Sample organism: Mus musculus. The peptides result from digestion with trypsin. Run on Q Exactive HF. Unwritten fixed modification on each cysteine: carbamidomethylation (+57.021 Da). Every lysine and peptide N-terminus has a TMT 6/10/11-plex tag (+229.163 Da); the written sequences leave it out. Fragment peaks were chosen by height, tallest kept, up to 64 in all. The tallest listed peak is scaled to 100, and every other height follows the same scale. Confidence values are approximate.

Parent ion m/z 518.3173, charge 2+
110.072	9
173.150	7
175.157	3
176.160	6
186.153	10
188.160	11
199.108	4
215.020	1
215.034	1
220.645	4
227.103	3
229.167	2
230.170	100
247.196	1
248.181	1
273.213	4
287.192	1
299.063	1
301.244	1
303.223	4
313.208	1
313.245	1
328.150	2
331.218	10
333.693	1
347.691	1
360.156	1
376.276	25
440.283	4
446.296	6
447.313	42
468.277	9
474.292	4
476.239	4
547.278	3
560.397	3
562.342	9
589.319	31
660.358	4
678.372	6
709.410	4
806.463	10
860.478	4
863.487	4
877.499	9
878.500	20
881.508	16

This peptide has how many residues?
Its length is 7 residues.

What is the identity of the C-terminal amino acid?
K, lysine.

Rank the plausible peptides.
TGGSGAK
Assignment confidence: 0.85
Lower-ranked matches: none found

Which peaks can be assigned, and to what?
230.170 -> whole tag; 447.313 -> y2; 589.319 -> b5; 376.276 -> y1; 331.218 -> b1; 303.223 -> a1; 660.358 -> b6

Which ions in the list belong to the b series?
b1, b5 and b6.

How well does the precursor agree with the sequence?
Calculated m/z 518.3136 implies an error of +7.2 ppm.

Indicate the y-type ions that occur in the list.
y1 and y2.

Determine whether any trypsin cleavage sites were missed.
It has none.